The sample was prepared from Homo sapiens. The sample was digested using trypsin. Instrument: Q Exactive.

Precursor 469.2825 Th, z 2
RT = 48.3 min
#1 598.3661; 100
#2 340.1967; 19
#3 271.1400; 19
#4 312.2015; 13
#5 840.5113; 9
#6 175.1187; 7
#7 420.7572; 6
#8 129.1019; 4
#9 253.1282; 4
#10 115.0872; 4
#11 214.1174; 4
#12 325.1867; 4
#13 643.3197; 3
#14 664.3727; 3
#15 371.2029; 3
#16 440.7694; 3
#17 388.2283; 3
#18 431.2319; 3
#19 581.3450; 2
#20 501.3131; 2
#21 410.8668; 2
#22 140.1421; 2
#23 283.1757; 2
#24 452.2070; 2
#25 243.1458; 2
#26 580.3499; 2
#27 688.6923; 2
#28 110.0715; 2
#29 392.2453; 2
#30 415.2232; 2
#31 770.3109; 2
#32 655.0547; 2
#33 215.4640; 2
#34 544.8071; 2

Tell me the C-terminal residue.
R, arginine.

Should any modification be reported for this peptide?
Modified: yes (a diglycine remnant of ubiquitin on K2).

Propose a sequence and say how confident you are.
PK[GG]PINVR
P(correct): 99%

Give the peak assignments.
y1 at 175.1187, int(NV) at 214.1174, a2 at 312.2015, int(PIN) at 325.1867, b2 at 340.1967, y3-NH3 at 371.2029, y3 at 388.2283, y6²⁺ at 420.7572, y4 at 501.3131, y5-NH3 at 581.3450, y5 at 598.3661, b5 at 664.3727, y6 at 840.5113

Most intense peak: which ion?
At m/z 598.3661: y5, corresponding to the last 5 residues (PINVR), charge 1+.

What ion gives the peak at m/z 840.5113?
That peak, m/z 840.5113, is y6: the last 6 residues (KPINVR), charge 1+.

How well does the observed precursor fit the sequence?
From the calculated m/z, 469.2825, an error of -0.1 ppm follows.